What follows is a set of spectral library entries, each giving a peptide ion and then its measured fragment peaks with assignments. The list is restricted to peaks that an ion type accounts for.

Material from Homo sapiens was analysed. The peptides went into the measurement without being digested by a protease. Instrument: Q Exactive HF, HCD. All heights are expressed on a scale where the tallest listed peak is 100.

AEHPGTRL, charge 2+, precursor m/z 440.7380
  70.066 6 (imm. P)
  84.045 2 (imm. E-H2O)
  86.097 10 (imm. L/I)
  102.055 4 (imm. E)
  110.072 75 (imm. H)
  112.087 1 (imm. R-NH3)
  132.102 7 (y1)
  155.082 3 (PG internal)
  173.092 11 (a2)
  201.087 5 (b2)
  235.120 4 (HP internal)
  239.114 2 (EH-CO internal)
  249.099 4 (EH-H2O internal)
  267.109 7 (EH internal)
  272.166 9 (y5^2+)
  310.152 2 (a3)
  320.135 17 (b3-H2O)
  331.690 15 (y6-H2O^2+)
  338.146 28 (b3)
  340.696 29 (y6^2+)
  366.182 1 (b7-H2O^2+)
  375.189 1 (b7^2+)
  389.252 1 (y3)
  396.212 3 (y7-H2O^2+)
  405.219 3 (y7^2+)
  412.231 2 (PGTR internal)
  446.273 5 (y4)
  526.299 4 (y5-NH3)
  543.326 100 (y5)
  680.385 7 (y6)
Certainty: very high

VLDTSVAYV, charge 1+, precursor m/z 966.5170
  72.082 33 (imm. V)
  86.097 20 (imm. L/I)
  136.076 21 (imm. Y)
  185.165 24 (a2)
  213.160 42 (b2)
  240.135 14 (SVA-H2O internal)
  258.145 36 (SVA internal)
  270.145 87 (TSV-H2O internal)
  281.150 30 (y2)
  288.156 40 (TSV internal)
  312.156 28 (LDT-H2O internal)
  328.187 70 (b3)
  330.166 62 (LDT internal)
  334.177 36 (y3-H2O)
  352.186 10 (y3)
  359.194 26 (TSVA internal)
  403.183 29 (DTSV internal)
  411.223 12 (b4-H2O)
  421.209 16 (SVAY internal)
  429.235 32 (b4)
  488.273 13 (a5)
  498.256 100 (b5-H2O)
  516.267 49 (b5)
  597.325 51 (b6-H2O)
  615.336 20 (b6)
  668.362 34 (b7-H2O)
  686.373 15 (b7)
Certainty: very high

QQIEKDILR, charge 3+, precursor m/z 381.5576
  84.045 3 (imm. E-H2O)
  84.081 100 (imm. K-NH3)
  86.097 23 (imm. L/I)
  88.040 2 (imm. D)
  101.108 2 (imm. K)
  102.055 10 (imm. E)
  175.119 1 (y1)
  258.661 1 (y4^2+)
  270.193 2 (y2-H2O)
  271.177 4 (y2-NH3)
  288.203 24 (y2)
  314.195 6 (y5-NH3^2+)
  322.709 9 (y5^2+)
  353.220 2 (IEK-H2O internal)
  371.229 5 (IEK internal)
  373.173 1 (EKD internal)
  378.224 11 (y6-H2O^2+)
  387.230 5 (y6^2+)
  401.288 57 (y3)
  434.768 1 (y7-H2O^2+)
  443.772 10 (y7^2+)
  486.258 1 (IEKD internal)
  499.288 31 (y4-NH3)
  516.315 52 (y4)
  644.410 14 (y5)
  755.442 2 (y6-H2O)
  756.429 1 (y6-NH3)
  773.452 18 (y6)
Certainty: very high

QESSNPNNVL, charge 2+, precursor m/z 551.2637
  84.045 23 (imm. E-H2O)
  86.097 71 (imm. L/I)
  87.056 52 (imm. N)
  101.072 20 (a1)
  102.056 11 (imm. E)
  132.102 53 (y1)
  230.114 16 (a2)
  231.171 41 (y2)
  240.098 19 (b2-H2O)
  241.082 47 (b2-NH3)
  258.109 38 (b2)
  289.115 17 (SSN internal)
  326.146 100 (NPN internal)
  327.131 13 (b3-H2O)
  328.115 41 (b3-NH3)
  345.142 13 (b3)
  414.164 15 (b4-H2O)
  425.215 42 (PNNV internal)
  440.190 14 (NPNN internal)
  528.205 94 (b5-H2O)
  529.188 29 (b5-NH3)
  539.285 9 (y5-NH3)
  546.216 79 (b5)
  556.310 10 (y5)
  643.273 9 (b6)
  739.300 19 (b7-H2O)
  740.289 12 (b7-NH3)
  757.314 38 (b7)
  853.344 24 (b8-H2O)
  854.331 33 (b8-NH3)
  871.353 29 (b8)
Certainty: very high

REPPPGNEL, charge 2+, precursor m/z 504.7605
  70.066 51 (imm. P)
  84.045 15 (imm. E-H2O)
  86.097 79 (imm. L/I)
  87.056 20 (imm. N)
  102.055 56 (imm. E)
  112.088 5 (imm. R-NH3)
  132.102 41 (y1)
  216.098 6 (NE-CO internal)
  226.082 19 (NE-H2O internal)
  227.103 9 (EP internal)
  240.632 63 (b4^2+)
  243.134 52 (y2-H2O)
  244.093 24 (NE internal)
  258.156 10 (a2)
  261.144 6 (y2)
  269.125 15 (b2-NH3)
  286.151 100 (b2)
  289.159 18 (b5^2+)
  317.669 10 (b6^2+)
  365.193 5 (b3-H2O)
  366.177 10 (b3-NH3)
  374.690 14 (b7^2+)
  383.204 87 (b3)
  398.167 10 (PGNE internal)
  430.208 12 (b8-H2O^2+)
  430.699 9 (b8-NH3^2+)
  439.212 44 (b8^2+)
  463.229 8 (b4-NH3)
  480.257 31 (b4)
  495.221 8 (PPGNE internal)
  495.754 9 (precursor-H2O^2+)
  496.248 5 (precursor-NH3^2+)
  512.237 11 (y5-NH3)
  529.262 12 (y5)
  592.272 11 (PPPGNE internal)
  606.338 6 (a6)
  609.287 12 (y6-NH3)
  626.315 19 (y6)
  634.332 73 (b6)
  706.341 9 (y7-NH3)
  720.379 15 (a7)
  723.369 15 (y7)
  731.350 5 (b7-NH3)
  748.374 83 (b7)
  849.424 10 (a8)
  860.388 9 (b8-NH3)
  877.417 26 (b8)
Certainty: very high